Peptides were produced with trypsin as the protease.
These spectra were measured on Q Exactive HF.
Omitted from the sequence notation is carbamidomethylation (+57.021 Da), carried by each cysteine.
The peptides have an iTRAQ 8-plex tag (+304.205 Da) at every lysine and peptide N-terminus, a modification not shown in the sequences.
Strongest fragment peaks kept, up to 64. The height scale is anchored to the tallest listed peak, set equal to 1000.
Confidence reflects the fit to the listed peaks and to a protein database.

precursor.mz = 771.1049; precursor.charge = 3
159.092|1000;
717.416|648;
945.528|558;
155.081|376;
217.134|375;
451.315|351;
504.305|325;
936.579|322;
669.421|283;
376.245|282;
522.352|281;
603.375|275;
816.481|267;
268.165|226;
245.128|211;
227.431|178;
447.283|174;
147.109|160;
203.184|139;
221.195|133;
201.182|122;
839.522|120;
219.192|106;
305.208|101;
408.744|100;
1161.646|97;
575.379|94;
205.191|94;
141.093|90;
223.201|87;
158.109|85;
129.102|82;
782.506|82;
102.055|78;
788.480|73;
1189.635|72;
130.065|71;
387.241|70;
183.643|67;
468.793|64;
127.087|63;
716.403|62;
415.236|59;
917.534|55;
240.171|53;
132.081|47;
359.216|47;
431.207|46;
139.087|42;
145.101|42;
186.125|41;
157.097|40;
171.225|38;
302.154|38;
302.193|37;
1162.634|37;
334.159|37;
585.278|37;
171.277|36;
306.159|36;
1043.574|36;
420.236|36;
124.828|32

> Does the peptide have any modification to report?
The answer is no.

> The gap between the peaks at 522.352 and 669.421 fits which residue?
It works out to 147.069, which fits phenylalanine (F) (residue mass 147.068).

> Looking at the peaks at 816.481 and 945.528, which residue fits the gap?
The gap amounts to 129.047; the matching residue is glutamate (E) at residue mass 129.043.

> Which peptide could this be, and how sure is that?
AAGVNVEPFWPGLFAK (confidence 99%)

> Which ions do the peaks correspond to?
y1 +K = 451.315, y2 +A = 522.352, y3 +F = 669.421, y4 +L = 782.506, y5 +G = 839.522, y6 +P = 936.579, y6²⁺ = 468.793, b1 +A = 376.245, b2 +A = 447.283, b3 +G = 504.305, b4 +V = 603.375, b5 +N = 717.416, b6 +V = 816.481, b7 +E = 945.528, b9 +PF = 1189.635, a4 = 575.379, a7 = 917.534, a9 = 1161.646, int(PG-CO) = 127.087, int(GV-CO) = 129.102, int(PG) = 155.081, int(GV) = 157.097, int(PF-CO) = 217.134, int(PF) = 245.128, int(PGL) = 268.165, int(PFW) = 431.207, int(PFWPG) = 585.278, imm. E = 102.055, imm. W = 159.092, cleaved tag = 305.208

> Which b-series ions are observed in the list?
b1, b2, b3, b4, b5, b6, b7 and b9.

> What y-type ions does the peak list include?
y1, y2, y3, y4, y5 and y6.